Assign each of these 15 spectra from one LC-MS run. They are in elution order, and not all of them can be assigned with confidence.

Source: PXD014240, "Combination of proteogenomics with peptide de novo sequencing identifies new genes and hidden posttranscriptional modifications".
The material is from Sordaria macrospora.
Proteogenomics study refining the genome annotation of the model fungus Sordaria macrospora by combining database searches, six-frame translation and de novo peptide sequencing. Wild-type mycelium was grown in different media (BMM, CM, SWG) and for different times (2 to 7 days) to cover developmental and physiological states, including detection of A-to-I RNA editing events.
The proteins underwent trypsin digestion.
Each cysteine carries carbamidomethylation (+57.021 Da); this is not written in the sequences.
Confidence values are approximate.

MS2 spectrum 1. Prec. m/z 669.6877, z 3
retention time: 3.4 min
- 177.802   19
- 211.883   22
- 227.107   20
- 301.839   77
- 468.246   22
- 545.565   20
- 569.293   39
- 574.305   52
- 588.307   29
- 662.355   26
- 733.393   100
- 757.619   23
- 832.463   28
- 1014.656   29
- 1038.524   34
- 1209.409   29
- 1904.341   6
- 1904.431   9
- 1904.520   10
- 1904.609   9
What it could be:
#1 ERTTLHGSVGHVAGASSGKR (prob. 60%)
Measured neutral mass: 2006.041 Da
Fragment matches: 588.307: b11^2; 662.355: y7; 733.393: y8; 832.463: y9; 1038.524: b10

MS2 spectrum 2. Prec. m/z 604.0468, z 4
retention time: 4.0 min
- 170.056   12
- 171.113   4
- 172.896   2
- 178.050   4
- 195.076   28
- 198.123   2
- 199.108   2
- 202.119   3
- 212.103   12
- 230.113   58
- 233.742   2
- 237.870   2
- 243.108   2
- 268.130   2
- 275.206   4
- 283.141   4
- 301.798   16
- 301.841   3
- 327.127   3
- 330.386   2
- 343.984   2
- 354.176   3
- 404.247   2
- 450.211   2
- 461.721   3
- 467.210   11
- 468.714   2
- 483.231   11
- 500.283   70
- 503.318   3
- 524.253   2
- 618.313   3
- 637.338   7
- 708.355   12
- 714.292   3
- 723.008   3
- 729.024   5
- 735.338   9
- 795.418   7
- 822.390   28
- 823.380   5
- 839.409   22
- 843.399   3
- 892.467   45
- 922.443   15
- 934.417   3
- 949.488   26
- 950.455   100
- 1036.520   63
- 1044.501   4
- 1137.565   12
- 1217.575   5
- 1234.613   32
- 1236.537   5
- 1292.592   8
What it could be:
#1 TQPNDRPQNQPTSGPSAHPGQAK (prob. 90%)
Mass error: +2.1 ppm
Protein's organism: Sordaria macrospora
Measured neutral mass: 2412.158 Da
Order taken from the database: T1-Q2, P3-Q10, S16-A17, G20-K23
Fragment matches: 171.113: internal PT-28; 199.108: internal PT; 202.119: y4^2; 212.103: b2-18; 230.113: b2; 243.108: internal QN; 283.141: internal PGQ; 354.176: internal PGQA; 483.231: internal PNDR; 500.283: y5; 637.338: y6; 795.418: y8; 892.467: y9; 949.488: y10; 1036.520: y11; 1137.565: y12; 1217.575: y13-17; 1234.613: y13

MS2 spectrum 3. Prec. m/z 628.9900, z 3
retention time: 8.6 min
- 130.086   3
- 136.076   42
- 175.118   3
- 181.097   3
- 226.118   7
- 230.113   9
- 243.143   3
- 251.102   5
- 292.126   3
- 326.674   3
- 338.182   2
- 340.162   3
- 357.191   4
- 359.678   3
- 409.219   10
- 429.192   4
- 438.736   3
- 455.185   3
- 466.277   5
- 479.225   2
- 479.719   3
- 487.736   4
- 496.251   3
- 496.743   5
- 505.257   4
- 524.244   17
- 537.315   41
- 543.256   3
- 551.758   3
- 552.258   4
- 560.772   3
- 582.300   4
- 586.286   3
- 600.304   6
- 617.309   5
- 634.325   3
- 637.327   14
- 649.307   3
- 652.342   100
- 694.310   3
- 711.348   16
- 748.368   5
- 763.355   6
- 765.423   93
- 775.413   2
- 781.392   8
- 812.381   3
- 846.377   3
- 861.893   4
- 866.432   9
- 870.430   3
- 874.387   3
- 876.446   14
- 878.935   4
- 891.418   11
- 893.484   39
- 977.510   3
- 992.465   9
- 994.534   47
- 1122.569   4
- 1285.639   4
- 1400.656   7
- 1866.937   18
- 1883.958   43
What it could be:
#1 M(ox)AKEISSLQTQVYASGR (prob. 80%)
Measured neutral mass: 1883.948 Da
Fragment matches: 136.076: immonium Y; 175.118: y1; 326.674: y6^2; 438.736: b8^2; 496.251: y9-18^2; 496.743: y9-17^2; 505.257: y9^2; 617.309: b11^2; 634.325: y6-18; 652.342: y6; 748.368: b13^2; 763.355: b7; 876.446: b8; 992.465: y9-17; 1122.569: y10

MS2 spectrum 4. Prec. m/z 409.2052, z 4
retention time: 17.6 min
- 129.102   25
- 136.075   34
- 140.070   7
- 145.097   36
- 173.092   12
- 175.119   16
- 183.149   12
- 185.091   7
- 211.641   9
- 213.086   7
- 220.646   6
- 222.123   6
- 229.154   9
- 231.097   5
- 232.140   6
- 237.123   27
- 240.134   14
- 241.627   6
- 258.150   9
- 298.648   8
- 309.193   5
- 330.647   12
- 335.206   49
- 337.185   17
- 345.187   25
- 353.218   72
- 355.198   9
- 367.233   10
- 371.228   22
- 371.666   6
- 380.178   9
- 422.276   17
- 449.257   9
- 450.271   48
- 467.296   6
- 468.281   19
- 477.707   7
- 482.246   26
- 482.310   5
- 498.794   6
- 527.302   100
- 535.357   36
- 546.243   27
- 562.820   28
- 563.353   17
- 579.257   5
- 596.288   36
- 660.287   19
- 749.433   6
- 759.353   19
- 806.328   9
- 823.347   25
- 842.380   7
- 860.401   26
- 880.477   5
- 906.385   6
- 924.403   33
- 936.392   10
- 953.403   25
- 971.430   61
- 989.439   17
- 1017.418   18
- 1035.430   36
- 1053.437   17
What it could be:
#1 EKLPIETYNHSM(ox)R (prob. 99%)
Mass error: -0.8 ppm
Protein's organism: Sordaria macrospora
Measured neutral mass: 1632.792 Da
Order taken from the database: E1-L3, H10-M12
Fragment matches: 136.075: immonium Y; 175.119: y1; 240.134: b2-18; 298.648: y5-64^2; 330.647: y5^2; 345.187: y3-64; 353.218: b3-18; 371.228: b3; 450.271: b4-18; 468.281: b4; 482.246: y4-64; 546.243: y4; 563.353: b5-18; 596.288: y5-64; 660.287: y5; 759.353: y6-64; 806.328: y6-17; 823.347: y6; 860.401: y7-64; 906.385: y7-18; 924.403: y7; 989.439: y8-64; 1035.430: y8-18; 1053.437: y8

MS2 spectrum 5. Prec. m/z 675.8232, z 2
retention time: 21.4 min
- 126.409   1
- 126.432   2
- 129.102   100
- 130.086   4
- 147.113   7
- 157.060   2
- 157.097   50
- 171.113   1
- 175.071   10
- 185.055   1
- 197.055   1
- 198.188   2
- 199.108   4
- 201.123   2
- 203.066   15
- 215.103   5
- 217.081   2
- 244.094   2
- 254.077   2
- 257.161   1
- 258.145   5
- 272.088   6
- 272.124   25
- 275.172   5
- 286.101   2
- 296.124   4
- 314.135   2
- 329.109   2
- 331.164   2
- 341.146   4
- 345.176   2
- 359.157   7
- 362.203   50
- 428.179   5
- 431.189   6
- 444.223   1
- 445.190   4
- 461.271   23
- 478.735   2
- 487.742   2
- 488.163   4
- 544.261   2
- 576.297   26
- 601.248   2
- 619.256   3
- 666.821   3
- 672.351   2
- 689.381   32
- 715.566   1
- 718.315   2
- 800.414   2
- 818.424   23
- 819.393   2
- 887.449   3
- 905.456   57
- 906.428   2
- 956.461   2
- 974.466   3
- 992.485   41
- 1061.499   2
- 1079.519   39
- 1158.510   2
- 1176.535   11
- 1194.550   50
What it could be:
#1 GVDSSSELDVSQK (prob. 99%)
Mass error: +0.6 ppm
Protein's organism: Sordaria macrospora
Measured neutral mass: 1349.632 Da
Order taken from the database: G1-V2
Fragment matches: 129.102: a2; 130.086: y1-17; 147.113: y1; 157.060: internal SS-18; 157.097: b2; 175.071: internal SS; 185.055: internal DS-18; 203.066: internal DS; 215.103: internal VD; 217.081: internal SE; 257.161: y2-18; 258.145: y2-17; 272.124: b3; 275.172: y2; 341.146: b4-18; 345.176: y3-17; 359.157: b4; 362.203: y3; 428.179: b5-18; 444.223: y8-18^2; 445.190: internal SELD; 461.271: y4; 487.742: y9-18^2; 576.297: y5; 666.821: p-18^2; 672.351: y6-17; 689.381: y6; 800.414: y7-18; 818.424: y7; 887.449: y8-18; 905.456: y8; 992.485: y9; 1079.519: y10; 1176.535: y11-18; 1194.550: y11

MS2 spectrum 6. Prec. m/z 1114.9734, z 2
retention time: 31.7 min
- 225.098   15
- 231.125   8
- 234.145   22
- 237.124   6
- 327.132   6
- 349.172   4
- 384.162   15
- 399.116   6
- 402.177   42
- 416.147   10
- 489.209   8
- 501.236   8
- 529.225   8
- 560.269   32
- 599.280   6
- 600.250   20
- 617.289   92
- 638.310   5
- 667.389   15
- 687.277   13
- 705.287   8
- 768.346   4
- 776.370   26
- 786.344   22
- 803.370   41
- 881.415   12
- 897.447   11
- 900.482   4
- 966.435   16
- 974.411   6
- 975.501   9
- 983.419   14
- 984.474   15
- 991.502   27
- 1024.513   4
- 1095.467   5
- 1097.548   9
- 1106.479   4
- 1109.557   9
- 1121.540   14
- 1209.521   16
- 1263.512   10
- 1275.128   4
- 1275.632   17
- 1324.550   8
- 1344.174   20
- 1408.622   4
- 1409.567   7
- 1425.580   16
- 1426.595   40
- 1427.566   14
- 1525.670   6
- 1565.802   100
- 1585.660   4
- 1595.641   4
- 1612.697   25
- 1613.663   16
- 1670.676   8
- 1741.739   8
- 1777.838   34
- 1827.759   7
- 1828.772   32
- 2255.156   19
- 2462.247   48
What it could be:
#1 TYHSESVTDNEYWGPNDSK (prob. 99%)
Mass error: +1.3 ppm
Protein's organism: Sordaria macrospora
Measured neutral mass: 2227.932 Da
Order taken from the database: T1-H3, E5-S6, P15-N16, S18-K19
Fragment matches: 225.098: internal HS; 234.145: y2; 237.124: a2; 327.132: internal PND; 349.172: y3; 384.162: b3-18; 402.177: b3; 489.209: b4; 560.269: y5; 599.280: y6-18; 600.250: b5-18; 617.289: y6; 687.277: b6-18; 705.287: b6; 786.344: b7-18; 803.370: y7; 966.435: y8; 974.411: y17-17^2; 1095.467: y9; 1209.521: y10; 1263.512: b11; 1324.550: y11; 1409.567: b12-17; 1425.580: y12; 1426.595: b12; 1595.641: b13-17; 1827.759: y16

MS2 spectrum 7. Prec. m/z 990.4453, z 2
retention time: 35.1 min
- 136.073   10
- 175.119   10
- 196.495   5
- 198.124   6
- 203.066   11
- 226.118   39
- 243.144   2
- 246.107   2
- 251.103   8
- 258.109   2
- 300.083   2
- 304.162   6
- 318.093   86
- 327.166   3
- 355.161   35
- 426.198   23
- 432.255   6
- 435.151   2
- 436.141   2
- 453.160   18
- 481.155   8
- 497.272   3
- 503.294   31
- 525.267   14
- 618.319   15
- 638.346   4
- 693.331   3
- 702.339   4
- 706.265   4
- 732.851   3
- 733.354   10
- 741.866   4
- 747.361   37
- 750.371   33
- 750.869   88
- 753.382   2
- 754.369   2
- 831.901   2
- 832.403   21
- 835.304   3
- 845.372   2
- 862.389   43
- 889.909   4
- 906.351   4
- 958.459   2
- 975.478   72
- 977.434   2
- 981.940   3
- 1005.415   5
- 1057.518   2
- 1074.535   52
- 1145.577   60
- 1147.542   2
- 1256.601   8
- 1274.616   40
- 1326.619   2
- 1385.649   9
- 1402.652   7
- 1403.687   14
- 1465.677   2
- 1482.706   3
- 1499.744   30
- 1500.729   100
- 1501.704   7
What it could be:
#1 SDDYPQEAVLDEDAKER (prob. 99%)
Mass error: +0.2 ppm
Protein's organism: Sordaria macrospora
Measured neutral mass: 1978.876 Da
Order taken from the database: S1-D2, P5-Q6
Fragment matches: 175.119: y1; 198.124: internal PQ-28; 203.066: b2; 226.118: internal PQ; 258.109: internal QE; 300.083: b3-18; 304.162: y2; 318.093: b3; 355.161: internal PQE; 426.198: internal PQEA; 432.255: y3; 453.160: a4; 481.155: b4; 503.294: y4; 525.267: internal PQEAV; 618.319: y5; 638.346: internal PQEAVL; 693.331: y12-17^2; 706.265: b6; 741.866: y13-17^2; 747.361: y6; 750.371: y13^2; 831.901: y14^2; 835.304: b7; 845.372: y7-17; 862.389: y7; 906.351: b8; 975.478: y8; 981.940: p-17^2; 1005.415: b9; 1057.518: y9-17; 1074.535: y9; 1145.577: y10; 1256.601: y11-18; 1274.616: y11; 1385.649: y12-17; 1482.706: y13-17; 1499.744: y13

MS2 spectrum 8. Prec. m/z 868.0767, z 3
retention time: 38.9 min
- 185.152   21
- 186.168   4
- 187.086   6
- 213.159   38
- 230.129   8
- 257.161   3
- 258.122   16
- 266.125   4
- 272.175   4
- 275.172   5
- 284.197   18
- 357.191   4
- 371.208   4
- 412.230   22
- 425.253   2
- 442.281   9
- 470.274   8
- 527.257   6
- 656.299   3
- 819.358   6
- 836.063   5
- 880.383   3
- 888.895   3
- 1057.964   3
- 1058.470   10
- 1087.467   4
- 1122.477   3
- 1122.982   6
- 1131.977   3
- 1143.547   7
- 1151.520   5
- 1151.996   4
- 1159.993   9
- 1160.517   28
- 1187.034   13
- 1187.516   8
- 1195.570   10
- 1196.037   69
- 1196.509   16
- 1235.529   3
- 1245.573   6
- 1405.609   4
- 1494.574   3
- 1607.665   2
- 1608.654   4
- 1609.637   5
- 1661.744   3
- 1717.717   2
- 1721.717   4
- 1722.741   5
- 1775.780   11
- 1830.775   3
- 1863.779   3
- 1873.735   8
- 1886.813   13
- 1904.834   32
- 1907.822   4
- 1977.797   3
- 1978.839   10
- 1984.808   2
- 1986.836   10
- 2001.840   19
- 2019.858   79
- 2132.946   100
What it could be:
#1 IVAWLDENQQATREEYEDHQK (prob. 99%)
Mass error: -0.5 ppm
Protein's organism: Sordaria macrospora
Measured neutral mass: 2601.208 Da
Order taken from the database: I1-V2, Q9-E15, Q20-K21
Fragment matches: 213.159: b2; 230.129: internal AW-28; 257.161: y2-18; 258.122: internal AW; 266.125: internal HQ; 275.172: y2; 284.197: b3; 357.191: internal VAW; 371.208: internal AWL; 412.230: y3; 442.281: a4; 470.274: b4; 527.257: y4; 656.299: y5; 819.358: y6; 1057.964: y17-18^2; 1058.470: y17-17^2; 1661.744: y13; 1775.780: y14; 1886.813: y15-18; 1904.834: y15; 2001.840: y16-18; 2019.858: y16; 2132.946: y17

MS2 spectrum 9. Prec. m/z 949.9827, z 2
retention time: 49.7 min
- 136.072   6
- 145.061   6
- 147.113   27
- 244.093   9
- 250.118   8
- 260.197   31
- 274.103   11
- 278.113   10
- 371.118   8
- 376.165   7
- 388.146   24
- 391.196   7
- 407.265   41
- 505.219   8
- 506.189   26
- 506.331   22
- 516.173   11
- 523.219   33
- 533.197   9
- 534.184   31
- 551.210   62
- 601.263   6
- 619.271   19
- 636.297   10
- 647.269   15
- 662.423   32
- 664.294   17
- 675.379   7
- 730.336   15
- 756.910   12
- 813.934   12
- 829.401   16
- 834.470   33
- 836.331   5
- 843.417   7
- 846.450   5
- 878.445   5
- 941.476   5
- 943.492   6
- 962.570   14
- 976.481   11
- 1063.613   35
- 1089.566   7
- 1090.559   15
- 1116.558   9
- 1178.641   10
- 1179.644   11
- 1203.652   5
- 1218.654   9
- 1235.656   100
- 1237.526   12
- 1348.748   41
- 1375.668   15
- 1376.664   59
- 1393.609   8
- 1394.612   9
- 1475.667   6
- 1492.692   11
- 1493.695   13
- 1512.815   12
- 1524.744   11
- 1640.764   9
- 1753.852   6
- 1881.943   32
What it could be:
#1 SGENYIGDTKGDGVVFLK (prob. 99%)
Mass error: +4.6 ppm
Protein's organism: Sordaria macrospora
Measured neutral mass: 1897.951 Da
Order taken from the database: S1-G2, G11-D12, G13-V14
Fragment matches: 145.061: b2; 147.113: y1; 244.093: internal EN; 250.118: internal NY-28; 260.197: y2; 274.103: b3; 278.113: internal NY; 371.118: b4-17; 388.146: b4; 391.196: internal NYI; 407.265: y3; 506.331: y4; 533.197: b5-18; 534.184: b5-17; 551.210: b5; 619.271: b12^2; 636.297: a6; 647.269: b6-17; 662.423: y6; 664.294: b6; 834.470: y8; 962.570: y9; 1063.613: y10; 1178.641: y11; 1179.644: y11 isotope; 1235.656: y12; 1237.526: b12; 1348.748: y13; 1393.609: b14; 1394.612: b14 isotope; 1475.667: b15-17; 1492.692: b15; 1493.695: b15 isotope

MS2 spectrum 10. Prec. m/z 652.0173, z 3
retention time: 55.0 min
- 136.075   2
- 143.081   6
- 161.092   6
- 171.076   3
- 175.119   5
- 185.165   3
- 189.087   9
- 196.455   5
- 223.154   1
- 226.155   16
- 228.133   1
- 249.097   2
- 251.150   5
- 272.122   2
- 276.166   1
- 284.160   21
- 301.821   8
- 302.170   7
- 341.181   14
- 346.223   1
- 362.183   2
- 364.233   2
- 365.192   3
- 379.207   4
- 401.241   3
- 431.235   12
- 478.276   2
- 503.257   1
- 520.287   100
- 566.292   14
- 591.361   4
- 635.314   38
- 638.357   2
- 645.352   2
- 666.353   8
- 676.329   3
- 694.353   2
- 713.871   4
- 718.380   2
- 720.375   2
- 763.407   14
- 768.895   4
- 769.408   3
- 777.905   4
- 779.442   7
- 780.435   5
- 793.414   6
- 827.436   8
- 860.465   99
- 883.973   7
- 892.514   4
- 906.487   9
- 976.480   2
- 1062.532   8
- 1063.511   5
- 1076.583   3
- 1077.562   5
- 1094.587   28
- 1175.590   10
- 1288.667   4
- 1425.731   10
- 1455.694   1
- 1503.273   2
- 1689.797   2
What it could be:
#1 STIVQHLLSDPKDPFTR (prob. 99%)
Mass error: -1.0 ppm
Protein's organism: Sordaria macrospora
Measured neutral mass: 1953.030 Da
Order taken from the database: S1-T2, S9-D10, P14-F15
Fragment matches: 161.092: a2; 171.076: b2-18; 175.119: y1; 189.087: b2; 223.154: internal HL-28; 226.155: internal PK; 228.133: internal VQ; 251.150: internal HL; 276.166: y2; 284.160: b3-18; 302.170: b3; 341.181: internal DPK; 364.233: internal HLL; 365.192: internal VQH; 379.207: internal QHL; 401.241: b4; 478.276: internal IVQH; 503.257: y4-17; 520.287: y4; 635.314: y5; 638.357: a6; 666.353: b6; 763.407: y6; 768.895: y13-17^2; 779.442: b7; 860.465: y7; 892.514: b8; 1062.532: y9; 1076.583: b10-18; 1077.562: b10-17; 1094.587: b10; 1175.590: y10; 1288.667: y11; 1425.731: y12

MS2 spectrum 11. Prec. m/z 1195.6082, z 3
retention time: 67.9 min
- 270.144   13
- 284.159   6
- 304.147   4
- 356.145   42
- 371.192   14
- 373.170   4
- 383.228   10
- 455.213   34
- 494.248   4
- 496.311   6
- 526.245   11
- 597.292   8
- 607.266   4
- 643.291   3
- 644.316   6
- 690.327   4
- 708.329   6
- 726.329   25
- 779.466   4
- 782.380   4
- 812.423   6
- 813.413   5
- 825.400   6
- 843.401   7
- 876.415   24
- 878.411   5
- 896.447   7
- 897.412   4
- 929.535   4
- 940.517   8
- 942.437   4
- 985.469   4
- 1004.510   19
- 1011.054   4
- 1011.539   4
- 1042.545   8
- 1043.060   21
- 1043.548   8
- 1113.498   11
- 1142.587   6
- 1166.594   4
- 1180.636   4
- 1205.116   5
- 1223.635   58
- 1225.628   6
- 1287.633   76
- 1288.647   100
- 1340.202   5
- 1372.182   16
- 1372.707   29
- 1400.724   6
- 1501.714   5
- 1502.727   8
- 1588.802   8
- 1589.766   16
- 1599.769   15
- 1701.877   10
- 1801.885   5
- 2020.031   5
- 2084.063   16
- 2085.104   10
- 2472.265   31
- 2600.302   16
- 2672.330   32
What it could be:
#1 SLSTPEEVAAESTAQPSVVISTIPADKPIEQSM(ox)R (prob. 90%)
Mass error: +2.8 ppm
Protein's organism: Sordaria macrospora
Measured neutral mass: 3583.803 Da
Order taken from the database: S1-V8, E11-Q15, P16-V19, P24-D26, P28-R34
Fragment matches: 270.144: b3-18; 284.159: internal PSV; 371.192: b4-18; 383.228: internal PSVV; 455.213: internal PEEV; 494.248: y8-17^2; 496.311: internal PSVVI; 526.245: internal PEEVA; 597.292: b6-18; 644.316: y11^2; 726.329: b7-18; 812.423: y7-64; 825.400: b8-18; 843.401: b8; 876.415: y7; 896.447: b9-18; 940.517: y8-64; 985.469: b10; 1004.510: y8; 1042.545: y19^2; 1223.635: y11-64; 1287.633: y11; 1288.647: y11 isotope; 1400.724: y12; 1501.714: b15; 1502.727: b15 isotope; 1588.802: y14; 1589.766: y30-18^2; 1701.877: y15; 2084.063: b21; 2600.302: y24

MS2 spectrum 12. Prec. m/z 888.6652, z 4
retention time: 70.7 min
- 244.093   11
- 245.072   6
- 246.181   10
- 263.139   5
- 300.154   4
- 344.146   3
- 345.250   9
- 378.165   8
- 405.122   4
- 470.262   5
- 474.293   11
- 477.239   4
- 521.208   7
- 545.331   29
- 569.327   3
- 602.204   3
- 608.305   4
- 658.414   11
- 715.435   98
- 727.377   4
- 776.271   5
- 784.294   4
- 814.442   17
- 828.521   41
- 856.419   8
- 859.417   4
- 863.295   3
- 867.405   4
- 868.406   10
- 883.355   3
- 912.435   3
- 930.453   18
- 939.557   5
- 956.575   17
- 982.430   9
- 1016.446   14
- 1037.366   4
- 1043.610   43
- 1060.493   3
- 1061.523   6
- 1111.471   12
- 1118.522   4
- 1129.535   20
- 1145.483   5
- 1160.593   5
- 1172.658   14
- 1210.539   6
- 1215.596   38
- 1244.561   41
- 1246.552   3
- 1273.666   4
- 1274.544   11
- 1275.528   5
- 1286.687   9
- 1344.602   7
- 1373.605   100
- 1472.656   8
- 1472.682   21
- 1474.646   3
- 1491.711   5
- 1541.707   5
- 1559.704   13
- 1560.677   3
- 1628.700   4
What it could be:
#1 VYDVIHECIDEVSSSSSDDQNESQIGIAEVVK (prob. 99%)
Mass error: +1.7 ppm
Protein's organism: Sordaria macrospora
Measured neutral mass: 3550.632 Da
Order taken from the database: V1-Y2, I5-H6, S14-Q20, V31-K32
Fragment matches: 244.093: internal DQ; 246.181: y2; 263.139: b2; 300.154: internal AEV; 344.146: internal DEV; 345.250: y3; 378.165: b3; 405.122: internal SSDD; 474.293: y4; 477.239: b4; 545.331: y5; 658.414: y6; 715.435: y7; 727.377: b6; 828.521: y8; 856.419: b7; 939.557: y9-17; 956.575: y9; 1016.446: b8; 1043.610: y10; 1129.535: b9; 1172.658: y11; 1244.561: b10; 1286.687: y12; 1373.605: b11; 1472.656: y27-18^2; 1472.682: b12; 1541.707: b13-18; 1559.704: b13
Likely interfering peptide: TGTKENEVAPM(ox)FEPSDDVIVEWR [z=3] - 859.417: b8; 930.453: b9; 1215.596: y10; 1491.711: y12

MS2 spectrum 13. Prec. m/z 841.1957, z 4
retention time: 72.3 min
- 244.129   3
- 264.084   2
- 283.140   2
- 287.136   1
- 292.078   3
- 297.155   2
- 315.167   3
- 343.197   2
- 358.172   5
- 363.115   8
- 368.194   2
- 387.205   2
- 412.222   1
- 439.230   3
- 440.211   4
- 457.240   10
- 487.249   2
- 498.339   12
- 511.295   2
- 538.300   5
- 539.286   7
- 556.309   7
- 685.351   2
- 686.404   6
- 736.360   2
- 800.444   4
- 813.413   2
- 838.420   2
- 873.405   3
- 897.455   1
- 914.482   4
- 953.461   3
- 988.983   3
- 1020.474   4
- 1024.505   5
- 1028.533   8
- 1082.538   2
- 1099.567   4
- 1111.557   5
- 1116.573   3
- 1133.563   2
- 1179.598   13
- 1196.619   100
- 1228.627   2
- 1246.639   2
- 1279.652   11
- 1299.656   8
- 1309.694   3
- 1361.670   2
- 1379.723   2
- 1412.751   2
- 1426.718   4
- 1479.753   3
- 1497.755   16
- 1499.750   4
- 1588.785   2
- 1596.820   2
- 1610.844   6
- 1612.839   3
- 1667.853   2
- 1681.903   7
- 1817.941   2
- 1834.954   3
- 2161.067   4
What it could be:
#1 VNTAAVPTPSSSKPIESPAFAIPANNNGMPLIR (prob. 90%)
Mass error: +1.1 ppm
Protein's organism: Sordaria macrospora
Measured neutral mass: 3360.754 Da
Order taken from the database: V1-T3, P7-A19, F20-A21, G28-M29, P30-R33
Fragment matches: 244.129: internal TAA; 283.140: internal PAN; 287.136: internal NTA; 297.155: b3-18; 315.167: b3; 343.197: internal TAAV; 358.172: internal NTAA; 368.194: b4-18; 387.205: internal PAFA; 439.230: b5-18; 440.211: b5-17; 457.240: b5; 487.249: internal PSSSK; 498.339: y4; 538.300: b6-18; 539.286: b6-17; 556.309: b6; 686.404: y6; 800.444: y7; 897.455: y8-17; 914.482: y8; 1028.533: y9; 1082.538: y10-17; 1099.567: y10; 1179.598: y11-17; 1196.619: y11; 1309.694: y12; 1817.941: b19-17; 1834.954: b19
Likely interfering peptide: CMALAATESGGIDLLFHTNTESGK [z=3] - 292.078: b2; 363.115: b3; 873.405: y8; 1020.474: y9; 1133.563: y10; 1246.639: y11; 1361.670: y12; 1588.785: y15; 2161.067: y21

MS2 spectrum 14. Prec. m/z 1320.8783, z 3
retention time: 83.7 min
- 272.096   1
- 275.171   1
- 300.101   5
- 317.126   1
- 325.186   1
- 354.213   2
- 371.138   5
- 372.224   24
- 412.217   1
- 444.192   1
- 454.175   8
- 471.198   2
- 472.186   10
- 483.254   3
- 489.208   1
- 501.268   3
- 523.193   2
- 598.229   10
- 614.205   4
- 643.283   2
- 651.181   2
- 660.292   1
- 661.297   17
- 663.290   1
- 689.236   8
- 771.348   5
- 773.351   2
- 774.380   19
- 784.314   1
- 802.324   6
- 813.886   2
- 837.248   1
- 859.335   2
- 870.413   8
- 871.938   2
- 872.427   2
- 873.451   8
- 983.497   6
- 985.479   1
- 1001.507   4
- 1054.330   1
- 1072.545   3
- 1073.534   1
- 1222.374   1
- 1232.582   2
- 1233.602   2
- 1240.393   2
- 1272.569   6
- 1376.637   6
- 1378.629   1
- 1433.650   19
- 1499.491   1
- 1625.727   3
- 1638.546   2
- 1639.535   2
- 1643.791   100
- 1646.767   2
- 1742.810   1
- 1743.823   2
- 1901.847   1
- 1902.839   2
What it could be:
#1 CGVATCGLGESCCNESCGVCVPLGGSCAQVICEPAGK (prob. 90%)
Mass error: -0.9 ppm
Protein's organism: Sordaria macrospora
Measured neutral mass: 3959.613 Da
Order taken from the database: C1-V3, A4-T5, C6-C20, P22-L23, G25-S26, A35-K37
Fragment matches: 275.171: y3; 317.126: b3; 325.186: internal PLGG; 354.213: y4-18; 372.224: y4; 412.217: internal PLGGS; 471.198: b5-18; 483.254: y5-18; 489.208: b5; 501.268: y5; 643.283: y6-18; 661.297: y6; 774.380: y7; 813.886: y16-17^2; 871.938: y17^2; 873.451: y8; 983.497: y9-18; 1001.507: y9; 1072.545: y10; 1232.582: y11; 1376.637: y13; 1433.650: y14; 1638.546: b15-17; 1643.791: y16

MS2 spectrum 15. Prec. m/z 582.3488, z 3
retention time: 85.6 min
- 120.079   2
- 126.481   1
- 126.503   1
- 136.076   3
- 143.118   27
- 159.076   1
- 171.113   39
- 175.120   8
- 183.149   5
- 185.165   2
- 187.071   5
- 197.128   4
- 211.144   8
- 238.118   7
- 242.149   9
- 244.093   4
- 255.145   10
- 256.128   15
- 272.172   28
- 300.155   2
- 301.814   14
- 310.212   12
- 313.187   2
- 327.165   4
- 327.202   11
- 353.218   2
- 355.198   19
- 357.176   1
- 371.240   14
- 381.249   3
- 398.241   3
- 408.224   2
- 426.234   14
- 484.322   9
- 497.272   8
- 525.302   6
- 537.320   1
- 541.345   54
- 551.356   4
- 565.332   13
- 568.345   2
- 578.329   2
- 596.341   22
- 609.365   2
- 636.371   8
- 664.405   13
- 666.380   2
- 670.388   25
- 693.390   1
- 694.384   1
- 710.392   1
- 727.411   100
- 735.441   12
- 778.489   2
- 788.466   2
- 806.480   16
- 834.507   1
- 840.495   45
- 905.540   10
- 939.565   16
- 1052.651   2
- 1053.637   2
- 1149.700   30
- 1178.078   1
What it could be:
#1 AVAPSAVPLVLGEGLVPR (prob. 99%)
Mass error: -0.1 ppm
Protein's organism: Sordaria macrospora
Measured neutral mass: 1744.025 Da
Order taken from the database: A1-V2, P4-S5
Fragment matches: 143.118: a2; 159.076: internal SA; 171.113: b2; 175.120: y1; 183.149: internal PL-28; 187.071: internal GE; 197.128: internal VP; 211.144: internal PL; 238.118: internal APS-18; 242.149: b3; 244.093: internal GEG; 255.145: y2-17; 256.128: internal APS; 272.172: y2; 300.155: internal LGE; 310.212: internal VPL; 327.165: internal APSA; 355.198: internal VAPS; 357.176: internal LGEG; 371.240: y3; 381.249: internal AVPL; 398.241: a5; 408.224: b5-18; 426.234: b5; 484.322: y4; 497.272: b6; 541.345: y5; 565.332: internal PSAVPL; 568.345: a7; 578.329: b7-18; 596.341: b7; 609.365: internal PLVLGE; 670.388: y6; 693.390: b8; 710.392: y7-17; 727.411: y7; 788.466: b9-18; 806.480: b9; 840.495: y8; 905.540: b10; 939.565: y9; 1052.651: y10; 1149.700: y11